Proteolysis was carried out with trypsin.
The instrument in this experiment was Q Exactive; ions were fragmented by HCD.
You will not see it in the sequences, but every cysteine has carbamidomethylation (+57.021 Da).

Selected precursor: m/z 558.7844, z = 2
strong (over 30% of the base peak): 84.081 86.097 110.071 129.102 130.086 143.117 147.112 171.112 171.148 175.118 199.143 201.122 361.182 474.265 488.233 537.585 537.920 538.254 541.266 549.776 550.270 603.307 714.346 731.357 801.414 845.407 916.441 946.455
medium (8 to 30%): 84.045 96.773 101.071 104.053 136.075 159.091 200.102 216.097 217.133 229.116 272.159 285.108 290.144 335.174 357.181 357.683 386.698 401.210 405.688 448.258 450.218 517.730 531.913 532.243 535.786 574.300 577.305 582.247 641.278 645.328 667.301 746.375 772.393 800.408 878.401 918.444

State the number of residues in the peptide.
Length: 10 residues.

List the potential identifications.
GLTNQEIADR (confident)

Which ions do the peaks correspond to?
[(84.045, "immonium E-H2O"), (86.097, "immonium L/I"), (101.071, "immonium Q"), (143.117, "a2"), (171.112, "b2"), (175.118, "y1"), (272.159, "b3"), (290.144, "y2"), (357.181, "y6-H2O++"), (361.182, "y3"), (474.265, "y4"), (549.776, "precursor-H2O++"), (550.270, "precursor-NH3++"), (603.307, "y5"), (845.407, "y7"), (946.455, "y8")]